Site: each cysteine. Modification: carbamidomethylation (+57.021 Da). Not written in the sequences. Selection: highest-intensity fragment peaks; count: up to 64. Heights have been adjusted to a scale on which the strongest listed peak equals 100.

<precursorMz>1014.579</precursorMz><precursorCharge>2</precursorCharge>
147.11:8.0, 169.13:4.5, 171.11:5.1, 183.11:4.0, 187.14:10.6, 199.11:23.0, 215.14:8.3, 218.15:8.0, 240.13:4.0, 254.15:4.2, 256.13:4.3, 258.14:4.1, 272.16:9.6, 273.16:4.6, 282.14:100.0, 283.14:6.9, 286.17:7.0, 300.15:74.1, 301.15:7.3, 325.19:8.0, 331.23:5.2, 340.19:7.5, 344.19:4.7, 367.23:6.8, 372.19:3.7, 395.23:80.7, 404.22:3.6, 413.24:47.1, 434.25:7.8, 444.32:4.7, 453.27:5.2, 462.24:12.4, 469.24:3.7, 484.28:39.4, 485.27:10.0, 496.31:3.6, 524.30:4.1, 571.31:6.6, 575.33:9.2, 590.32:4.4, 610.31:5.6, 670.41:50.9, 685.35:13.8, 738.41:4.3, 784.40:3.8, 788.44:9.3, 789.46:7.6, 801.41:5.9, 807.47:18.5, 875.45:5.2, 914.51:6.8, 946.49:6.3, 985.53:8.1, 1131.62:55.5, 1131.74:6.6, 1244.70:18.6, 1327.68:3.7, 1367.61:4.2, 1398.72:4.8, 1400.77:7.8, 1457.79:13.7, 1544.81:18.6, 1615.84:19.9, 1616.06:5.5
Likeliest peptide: (+42.01)-GVTIASGGVLPNIHPELLAK (almost certain)
Modifications: acetylation on the N-terminus
Chemical formula: C92H154N24O27
Share of listed intensity explained: 66%
Protein match: Core histone macro-H2A.1 (MACROH2A1, O75367)
Position in protein: 97-116
Species: Homo sapiens
Neutral mass: 2027.143 Da
Matched peaks: 147.11 is y1 +K | 218.15 is y2 +A | 331.23 is y3 +L | 444.32 is y4 +L | 670.41 is y6 +PE | 807.47 is y7 +H | 199.11 is b2 +(+42.01)-GV | 300.15 is b3 +T | 413.24 is b4 +I | 484.28 is b5 +A | 571.31 is b6 +S | 685.35 is b8 +GG | 789.46 is y7-H2O | 282.14 is b3-H2O | 395.23 is b4-H2O | 610.31 is b7-H2O | 171.11 is a2 | 272.16 is a3 | 187.14 is int TI-CO | 215.14 is int TI | 286.17 is int TIA | 301.15 is int SGGV | 325.19 is int LPN | 340.19 is int PEL | 367.23 is int GVLP | 453.27 is int PELL | 462.24 is int PNIH | 524.30 is int PELLA

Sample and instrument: Sample: Homo sapiens. Digestion enzyme: trypsin. Tandem mass spectra were obtained by HCD.